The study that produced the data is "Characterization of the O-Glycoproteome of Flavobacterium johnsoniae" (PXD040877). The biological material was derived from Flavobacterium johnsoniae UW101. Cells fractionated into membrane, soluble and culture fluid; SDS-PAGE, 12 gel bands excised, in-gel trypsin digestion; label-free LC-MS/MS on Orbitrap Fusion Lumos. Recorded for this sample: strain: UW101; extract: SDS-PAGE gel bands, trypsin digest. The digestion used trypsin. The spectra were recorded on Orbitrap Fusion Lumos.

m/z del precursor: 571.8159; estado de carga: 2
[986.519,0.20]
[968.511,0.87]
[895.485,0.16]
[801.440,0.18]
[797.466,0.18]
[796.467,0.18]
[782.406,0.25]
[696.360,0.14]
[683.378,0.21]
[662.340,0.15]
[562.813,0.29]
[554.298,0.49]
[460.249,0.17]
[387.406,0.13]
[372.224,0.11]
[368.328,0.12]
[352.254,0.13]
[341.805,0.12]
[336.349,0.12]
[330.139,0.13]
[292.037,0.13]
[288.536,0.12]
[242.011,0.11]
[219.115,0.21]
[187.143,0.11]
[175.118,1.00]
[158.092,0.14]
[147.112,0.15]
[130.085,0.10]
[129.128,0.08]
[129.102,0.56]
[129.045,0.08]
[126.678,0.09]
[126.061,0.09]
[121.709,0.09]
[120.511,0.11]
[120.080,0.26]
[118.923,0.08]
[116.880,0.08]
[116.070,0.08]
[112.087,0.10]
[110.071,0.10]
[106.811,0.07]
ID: GQRELVIGDR
Reliability: fairly confident, 90%
Backbone bonds with an ion: 4 of 9; Measured neutral mass: 1141.617 Da
Interpreted peaks: {"112.087": "R-NH3 immonium", "158.092": "a2", "175.118": "y1", "330.139": "y3-NH3", "460.249": "y4", "562.813": "precursor-H2O++", "683.378": "b6", "796.467": "b7", "797.466": "b7 M+1", "801.440": "y7", "968.511": "b9"}